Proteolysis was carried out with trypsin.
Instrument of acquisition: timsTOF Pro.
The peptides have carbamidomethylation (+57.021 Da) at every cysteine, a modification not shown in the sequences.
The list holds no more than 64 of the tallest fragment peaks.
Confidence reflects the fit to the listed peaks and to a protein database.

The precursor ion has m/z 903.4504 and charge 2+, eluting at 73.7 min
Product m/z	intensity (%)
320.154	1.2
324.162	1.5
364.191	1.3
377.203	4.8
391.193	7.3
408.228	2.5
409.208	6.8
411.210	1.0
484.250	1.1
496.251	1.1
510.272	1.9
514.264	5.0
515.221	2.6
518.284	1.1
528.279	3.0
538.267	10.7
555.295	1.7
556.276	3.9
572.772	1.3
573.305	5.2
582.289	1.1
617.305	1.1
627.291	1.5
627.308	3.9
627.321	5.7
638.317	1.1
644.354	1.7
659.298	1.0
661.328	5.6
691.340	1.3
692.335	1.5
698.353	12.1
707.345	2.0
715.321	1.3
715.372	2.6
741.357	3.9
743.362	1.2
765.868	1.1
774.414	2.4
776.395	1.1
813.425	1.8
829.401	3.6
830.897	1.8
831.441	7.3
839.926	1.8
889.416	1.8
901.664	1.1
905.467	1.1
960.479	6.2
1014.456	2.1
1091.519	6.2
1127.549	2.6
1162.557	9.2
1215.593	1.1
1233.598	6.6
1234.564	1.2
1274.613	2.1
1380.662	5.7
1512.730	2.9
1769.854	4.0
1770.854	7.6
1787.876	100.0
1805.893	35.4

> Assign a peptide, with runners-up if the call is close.
QPVTFAAMEGIFHTEK
Estimated confidence: 0.99

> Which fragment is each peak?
{"parent": 1805.893, "b7-NH3": 698.353, "y10": 1162.557, "y7": 831.441, "b4-NH3": 409.208, "y11": 1233.598, "y8": 960.479, "y9": 1091.519, "y12": 1380.662, "y5": 661.328, "b5": 573.305, "y4": 514.264, "y3": 377.203, "b6-NH3": 627.308, "y13++": 741.357, "b5-NH3": 556.276, "b8-NH3": 829.401, "b14-H2O": 1512.730, "b7": 715.372, "b11-H2O": 1127.549, "b4-H2O": 408.228, "y6": 774.414, "b12-H2O": 1274.613, "b10-H2O": 1014.456, "y7-H2O": 813.425, "y15-NH3++": 830.897, "b5-H2O": 555.295, "y10-H2O++": 572.772, "y4-H2O": 496.251, "y11++": 617.305, "b14++": 765.868, "y11-H2O": 1215.593}

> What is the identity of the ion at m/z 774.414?
That peak, m/z 774.414, is y6: the last 6 residues (IFHTEK), charge 1+.

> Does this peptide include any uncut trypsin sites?
None.

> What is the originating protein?
Cytochrome bd-I ubiquinol oxidase subunit 1 apoprotein (SAMN05444388_102450, A0A1M5JAS4), residues 262 to 277 (other genes whose proteins hold it: 1).